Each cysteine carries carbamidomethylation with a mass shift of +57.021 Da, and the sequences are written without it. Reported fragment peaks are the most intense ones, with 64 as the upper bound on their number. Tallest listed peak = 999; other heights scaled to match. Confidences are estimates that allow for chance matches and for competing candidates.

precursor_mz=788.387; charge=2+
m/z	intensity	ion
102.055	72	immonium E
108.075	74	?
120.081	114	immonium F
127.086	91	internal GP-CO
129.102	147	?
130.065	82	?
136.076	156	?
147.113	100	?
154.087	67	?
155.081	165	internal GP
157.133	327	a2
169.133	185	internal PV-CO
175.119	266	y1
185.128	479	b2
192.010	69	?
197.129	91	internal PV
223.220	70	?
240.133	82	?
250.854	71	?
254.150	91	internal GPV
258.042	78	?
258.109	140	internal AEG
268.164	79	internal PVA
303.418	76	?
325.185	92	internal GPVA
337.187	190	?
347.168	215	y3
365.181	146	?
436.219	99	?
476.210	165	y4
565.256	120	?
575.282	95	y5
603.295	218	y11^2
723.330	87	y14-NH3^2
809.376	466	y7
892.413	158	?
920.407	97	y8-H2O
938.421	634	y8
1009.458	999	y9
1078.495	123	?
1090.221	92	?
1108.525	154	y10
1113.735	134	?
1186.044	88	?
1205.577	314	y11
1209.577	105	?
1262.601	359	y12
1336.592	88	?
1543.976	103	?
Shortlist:
1. LAEGPVAESFVEGDR (very high, 99%)
PTMs: none
Elemental formula: C68H106N18O25
Theoretical neutral mass: 1574.7577 Da
Protein match: Broad-specificity linear acyl-CoA dehydrogenase FadE5 (fadE5, O53666)
Position in protein: 48-62
Observed mass: 1574.759 Da
Order not fixed by the main ion series: L1-A2, S9-F10, G13-D14

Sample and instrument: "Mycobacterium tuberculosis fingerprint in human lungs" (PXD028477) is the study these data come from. Species listed for the study: Homo sapiens and Mycobacterium tuberculosis H37Rv. Sample conditions: material: exhaled breath condensate; extract: total protein, trypsin digest. The digest was prepared with trypsin. Which instrument? Q Exactive HF-X.